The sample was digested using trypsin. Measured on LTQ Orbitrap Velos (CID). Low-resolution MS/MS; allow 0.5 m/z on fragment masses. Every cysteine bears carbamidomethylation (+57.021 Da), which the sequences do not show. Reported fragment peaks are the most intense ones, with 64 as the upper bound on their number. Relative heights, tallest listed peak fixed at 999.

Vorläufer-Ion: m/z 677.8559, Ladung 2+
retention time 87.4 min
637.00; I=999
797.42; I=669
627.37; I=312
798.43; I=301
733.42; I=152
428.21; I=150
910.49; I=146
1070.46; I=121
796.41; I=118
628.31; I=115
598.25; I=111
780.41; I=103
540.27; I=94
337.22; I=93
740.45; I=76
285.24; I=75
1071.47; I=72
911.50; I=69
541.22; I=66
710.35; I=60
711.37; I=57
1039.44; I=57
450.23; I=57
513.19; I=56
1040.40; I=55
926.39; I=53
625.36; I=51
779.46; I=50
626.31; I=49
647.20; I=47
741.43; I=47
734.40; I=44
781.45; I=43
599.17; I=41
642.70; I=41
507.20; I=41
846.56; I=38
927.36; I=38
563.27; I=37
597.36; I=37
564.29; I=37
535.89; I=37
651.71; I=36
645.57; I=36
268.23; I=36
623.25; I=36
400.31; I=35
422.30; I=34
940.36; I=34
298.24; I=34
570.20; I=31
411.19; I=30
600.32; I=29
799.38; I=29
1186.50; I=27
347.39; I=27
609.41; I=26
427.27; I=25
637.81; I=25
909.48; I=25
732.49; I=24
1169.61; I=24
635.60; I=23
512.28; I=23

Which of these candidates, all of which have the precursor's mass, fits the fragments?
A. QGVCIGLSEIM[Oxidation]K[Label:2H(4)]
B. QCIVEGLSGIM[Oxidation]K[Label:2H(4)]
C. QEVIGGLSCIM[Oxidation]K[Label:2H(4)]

A.

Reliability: high, 99%
Fragment ions: 797.42 = y7+ | 627.37 = y5+ | 798.43 = y7+ iso1 | 428.21 = b4-NH3+ | 910.49 = y8+ | 1070.46 = y9+ | 628.31 = y5+ iso1 | 598.25 = b6-NH3+ | 780.41 = y7-NH3+ | 540.27 = y4+ or b5-H2O+ | 740.45 = y6+ | 285.24 = b3+ | 1071.47 = y9+ iso1 | 911.50 = y8+ iso1 | 710.35 = b7-H2O+ | 1039.44 = b10-H2O+ | 926.39 = b9-H2O+ | 779.46 = y7-H2O+ | 741.43 = y6+ iso1 | 781.45 = y7-NH3+ iso1 | 599.17 = b6-NH3+ iso1 | 597.36 = b6-H2O+ | 268.23 = b3-NH3+ | 298.24 = y2+ | 411.19 = y3+ | 1186.50 = b11-H2O+ | 609.41 = y5-H2O+ | 427.27 = b4-H2O+ | 1169.61 = y10+